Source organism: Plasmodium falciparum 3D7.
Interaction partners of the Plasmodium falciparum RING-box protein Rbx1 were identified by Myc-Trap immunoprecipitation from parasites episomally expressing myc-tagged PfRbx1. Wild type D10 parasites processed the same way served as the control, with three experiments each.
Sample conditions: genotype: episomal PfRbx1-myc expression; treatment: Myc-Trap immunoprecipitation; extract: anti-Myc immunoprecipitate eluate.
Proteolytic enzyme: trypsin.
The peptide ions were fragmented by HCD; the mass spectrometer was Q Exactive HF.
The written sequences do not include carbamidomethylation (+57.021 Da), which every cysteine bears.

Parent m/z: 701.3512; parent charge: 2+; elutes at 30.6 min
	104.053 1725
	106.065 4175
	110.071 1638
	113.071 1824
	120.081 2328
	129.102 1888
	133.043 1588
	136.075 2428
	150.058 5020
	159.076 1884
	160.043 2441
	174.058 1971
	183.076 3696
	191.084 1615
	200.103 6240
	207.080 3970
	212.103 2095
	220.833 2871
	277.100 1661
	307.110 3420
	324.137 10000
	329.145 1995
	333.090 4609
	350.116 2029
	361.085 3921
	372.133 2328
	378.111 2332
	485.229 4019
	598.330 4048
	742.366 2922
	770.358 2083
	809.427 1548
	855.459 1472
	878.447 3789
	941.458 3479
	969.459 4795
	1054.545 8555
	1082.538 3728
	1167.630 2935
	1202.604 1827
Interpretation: AQELRPNCLLGM
Estimated confidence: near certain, 99%
Modified residues: only the fixed ones; Molecular formula: C58H100N18O18S2; Monoisotopic mass: 1400.6904 Da; Error: -1.8 ppm; Cleavages seen: 8 of 11; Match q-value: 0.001; Protein's organism: Plasmodium falciparum; Precursor neutral mass: 1400.688 Da; Termini: one end was not made by the enzyme
What each peak is: {"immonium M": 104.053, "immonium C(cam)": 133.043, "y1": 150.058, "b2-NH3": 183.076, "b2": 200.103, "y2": 207.080, "b3": 329.145, "PNC internal": 372.133, "b8++": 485.229, "b5": 598.330, "b7": 809.427, "a8": 941.458, "b8": 969.459, "a9": 1054.545, "b9": 1082.538, "y10": 1202.604}